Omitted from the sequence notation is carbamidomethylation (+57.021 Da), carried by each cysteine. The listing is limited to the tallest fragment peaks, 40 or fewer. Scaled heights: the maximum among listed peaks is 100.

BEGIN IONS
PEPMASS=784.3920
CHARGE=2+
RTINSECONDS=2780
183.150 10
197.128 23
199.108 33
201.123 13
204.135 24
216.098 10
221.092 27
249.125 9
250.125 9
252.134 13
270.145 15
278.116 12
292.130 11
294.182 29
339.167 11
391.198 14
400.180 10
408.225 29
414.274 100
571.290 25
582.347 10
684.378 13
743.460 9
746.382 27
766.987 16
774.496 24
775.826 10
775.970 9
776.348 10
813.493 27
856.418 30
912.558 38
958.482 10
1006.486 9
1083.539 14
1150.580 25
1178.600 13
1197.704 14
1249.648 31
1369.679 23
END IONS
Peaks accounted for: 294.18 (y2+); 408.23 (y3+); 571.29 (y4+); 684.38 (y5+); 856.42 (y7+); 1083.54 (y10+); 1369.68 (y13+); 199.11 (b2+); 270.15 (b3+); 391.20 (y3-NH3+); 252.13 (b3-H2O+); 339.17 (b4-H2O+)
Proposed sequence: TPASQGGIGDLYNFK - almost certain, 99%
Molecular formula: C70H106N18O23 | Calculated monoisotopic mass: 1566.7678 Da | Share of listed intensity explained: 32% | Bond coverage: 8 of 14 | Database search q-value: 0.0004 | Termini: one end was not made by the enzyme

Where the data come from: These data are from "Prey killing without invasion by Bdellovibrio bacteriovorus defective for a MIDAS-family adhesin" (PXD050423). The sample: organism: Escherichia coli prey with Bdellovibrio bacteriovorus predator; strain: B. bacteriovorus HD100 Δbd0875 on E. coli S17-1; material: empty bdelloplasts enriched by Percoll gradient; genotype: predator deletion of bd0875 (MIDAS adhesin). Protein digestion was performed with trypsin. Recorded with HCD fragmentation (instrument: Q Exactive).